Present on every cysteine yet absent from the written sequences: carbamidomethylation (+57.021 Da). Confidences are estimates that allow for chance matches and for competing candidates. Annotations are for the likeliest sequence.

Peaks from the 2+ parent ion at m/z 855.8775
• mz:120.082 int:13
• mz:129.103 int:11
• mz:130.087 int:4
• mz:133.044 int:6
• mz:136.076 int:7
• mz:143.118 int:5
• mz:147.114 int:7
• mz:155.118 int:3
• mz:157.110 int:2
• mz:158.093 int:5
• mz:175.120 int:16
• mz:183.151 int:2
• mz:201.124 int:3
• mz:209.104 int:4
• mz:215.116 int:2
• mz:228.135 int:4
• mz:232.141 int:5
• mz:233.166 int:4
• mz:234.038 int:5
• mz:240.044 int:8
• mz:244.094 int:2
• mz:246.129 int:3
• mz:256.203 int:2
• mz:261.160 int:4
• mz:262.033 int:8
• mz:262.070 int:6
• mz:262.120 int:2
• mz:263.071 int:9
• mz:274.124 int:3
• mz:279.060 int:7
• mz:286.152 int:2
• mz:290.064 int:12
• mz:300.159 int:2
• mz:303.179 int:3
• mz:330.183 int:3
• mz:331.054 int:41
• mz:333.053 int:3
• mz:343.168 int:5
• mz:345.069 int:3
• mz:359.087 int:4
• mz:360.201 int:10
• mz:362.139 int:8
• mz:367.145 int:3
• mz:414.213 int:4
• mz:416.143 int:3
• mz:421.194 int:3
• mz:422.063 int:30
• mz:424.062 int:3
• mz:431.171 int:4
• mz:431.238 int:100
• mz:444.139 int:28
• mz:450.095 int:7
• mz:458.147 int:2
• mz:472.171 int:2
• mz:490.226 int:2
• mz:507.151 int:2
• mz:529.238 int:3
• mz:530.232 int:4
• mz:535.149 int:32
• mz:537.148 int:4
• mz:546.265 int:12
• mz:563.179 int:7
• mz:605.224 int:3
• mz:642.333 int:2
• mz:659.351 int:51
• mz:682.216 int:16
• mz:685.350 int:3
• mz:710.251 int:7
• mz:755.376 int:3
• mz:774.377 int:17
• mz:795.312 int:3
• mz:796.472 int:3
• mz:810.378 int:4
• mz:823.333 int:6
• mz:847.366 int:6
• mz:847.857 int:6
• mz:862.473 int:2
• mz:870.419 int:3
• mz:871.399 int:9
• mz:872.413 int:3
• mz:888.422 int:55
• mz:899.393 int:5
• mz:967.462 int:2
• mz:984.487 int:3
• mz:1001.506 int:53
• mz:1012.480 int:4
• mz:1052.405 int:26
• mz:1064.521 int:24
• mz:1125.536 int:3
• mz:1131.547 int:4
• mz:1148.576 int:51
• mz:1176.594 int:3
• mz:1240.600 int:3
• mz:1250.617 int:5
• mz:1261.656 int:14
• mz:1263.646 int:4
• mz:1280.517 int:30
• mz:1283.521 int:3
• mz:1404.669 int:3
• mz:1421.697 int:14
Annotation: none
Match: unassigned

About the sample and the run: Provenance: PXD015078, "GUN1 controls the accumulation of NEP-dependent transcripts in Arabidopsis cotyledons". Sample species: Arabidopsis thaliana. The enzyme used for digestion was trypsin. Note that the instrument was Q Exactive.